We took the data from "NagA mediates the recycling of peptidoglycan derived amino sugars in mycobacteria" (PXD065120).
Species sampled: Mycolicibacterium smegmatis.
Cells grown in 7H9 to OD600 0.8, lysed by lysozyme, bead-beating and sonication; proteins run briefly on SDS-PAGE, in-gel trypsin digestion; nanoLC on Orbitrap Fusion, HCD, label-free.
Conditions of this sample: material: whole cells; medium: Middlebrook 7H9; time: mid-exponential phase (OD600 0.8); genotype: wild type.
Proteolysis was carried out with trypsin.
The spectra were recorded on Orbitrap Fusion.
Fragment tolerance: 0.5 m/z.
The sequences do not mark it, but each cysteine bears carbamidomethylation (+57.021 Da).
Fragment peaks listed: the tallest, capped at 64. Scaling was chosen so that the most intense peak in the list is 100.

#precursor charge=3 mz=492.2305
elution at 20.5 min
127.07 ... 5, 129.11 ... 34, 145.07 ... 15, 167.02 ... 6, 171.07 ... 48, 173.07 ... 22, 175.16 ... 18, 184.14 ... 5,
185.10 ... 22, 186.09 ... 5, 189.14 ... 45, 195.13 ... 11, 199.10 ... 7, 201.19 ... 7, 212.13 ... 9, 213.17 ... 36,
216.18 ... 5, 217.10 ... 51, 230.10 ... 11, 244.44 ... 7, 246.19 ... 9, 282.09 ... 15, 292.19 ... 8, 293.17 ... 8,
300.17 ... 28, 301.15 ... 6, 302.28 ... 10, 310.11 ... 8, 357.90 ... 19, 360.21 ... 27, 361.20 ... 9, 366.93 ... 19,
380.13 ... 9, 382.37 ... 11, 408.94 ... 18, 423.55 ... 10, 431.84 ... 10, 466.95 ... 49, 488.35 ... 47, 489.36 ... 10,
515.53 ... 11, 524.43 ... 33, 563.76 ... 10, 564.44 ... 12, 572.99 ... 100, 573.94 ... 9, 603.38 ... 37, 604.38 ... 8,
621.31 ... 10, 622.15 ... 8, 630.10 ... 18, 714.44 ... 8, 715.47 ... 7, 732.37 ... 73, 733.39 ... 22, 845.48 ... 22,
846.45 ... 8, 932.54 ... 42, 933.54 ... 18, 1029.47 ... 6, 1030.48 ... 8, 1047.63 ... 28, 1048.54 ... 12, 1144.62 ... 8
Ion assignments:
- 175.16: y1
- 246.19: y2
- 360.21: y3
- 488.35: y4
- 603.38: y5
- 302.28: y5^2
- 732.37: y6
- 366.93: y6^2
- 845.48: y7
- 423.55: y7^2
- 932.54: y8
- 466.95: y8^2
- 1047.63: y9
- 524.43: y9^2
- 1144.62: y10
- 572.99: y10^2
- 382.37: y10^3
- 630.10: y11^2
- 217.10: b2
- 357.90: y6-18^2
- 1029.47: y9-18
- 1030.48: y9-17
- 199.10: b2-18
- 189.14: a2
- 361.20: y3 isotope
- 489.36: y4 isotope
- 604.38: y5 isotope
- 733.39: y6 isotope
- 846.45: y7 isotope
- 933.54: y8 isotope
- 1048.54: y9 isotope
Peptide: TDNPDSIEDKNAR [very strong, 99%]
Mods: none
Mass error: +0.1 ppm
Matched intensity: 65%
Species: Mycolicibacterium smegmatis
Measured neutral mass: 1473.670 Da
Residues whose order the peaks leave open: T1-D2